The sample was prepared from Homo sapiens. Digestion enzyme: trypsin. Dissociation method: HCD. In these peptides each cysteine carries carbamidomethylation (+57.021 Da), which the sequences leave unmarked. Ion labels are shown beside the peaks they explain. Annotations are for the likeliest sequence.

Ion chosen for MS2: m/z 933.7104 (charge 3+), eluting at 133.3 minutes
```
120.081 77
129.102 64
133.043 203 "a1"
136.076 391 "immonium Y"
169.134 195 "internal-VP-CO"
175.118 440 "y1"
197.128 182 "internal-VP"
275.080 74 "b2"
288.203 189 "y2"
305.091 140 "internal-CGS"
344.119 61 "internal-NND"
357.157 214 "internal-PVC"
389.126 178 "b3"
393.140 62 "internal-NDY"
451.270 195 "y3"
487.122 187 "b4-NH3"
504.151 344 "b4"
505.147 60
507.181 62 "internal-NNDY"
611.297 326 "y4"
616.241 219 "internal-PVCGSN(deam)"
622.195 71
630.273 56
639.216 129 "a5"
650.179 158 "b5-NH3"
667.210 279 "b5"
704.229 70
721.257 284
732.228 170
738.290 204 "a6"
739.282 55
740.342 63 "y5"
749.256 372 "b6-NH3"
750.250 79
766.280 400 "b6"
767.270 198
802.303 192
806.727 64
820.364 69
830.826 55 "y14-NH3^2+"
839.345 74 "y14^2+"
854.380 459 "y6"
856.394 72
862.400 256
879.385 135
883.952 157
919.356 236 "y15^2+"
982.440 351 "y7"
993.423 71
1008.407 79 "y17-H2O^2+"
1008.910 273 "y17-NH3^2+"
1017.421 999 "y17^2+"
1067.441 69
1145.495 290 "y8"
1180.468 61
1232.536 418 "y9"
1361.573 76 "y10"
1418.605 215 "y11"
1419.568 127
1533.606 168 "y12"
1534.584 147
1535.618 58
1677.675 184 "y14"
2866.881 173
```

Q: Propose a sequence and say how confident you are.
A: CNNDYVPVCGSN(deam)GESYQNECYLR, probability 0.99

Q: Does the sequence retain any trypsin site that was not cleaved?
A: Missed cleavages: none.

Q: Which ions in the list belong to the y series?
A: y1, y2, y3, y4, y5, y6, y7, y8, y9, y10, y11, y12, y14, y15 and y17.

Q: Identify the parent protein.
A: Tomoregulin-2 (TMEFF2, Q9UIK5), residues 95 to 117.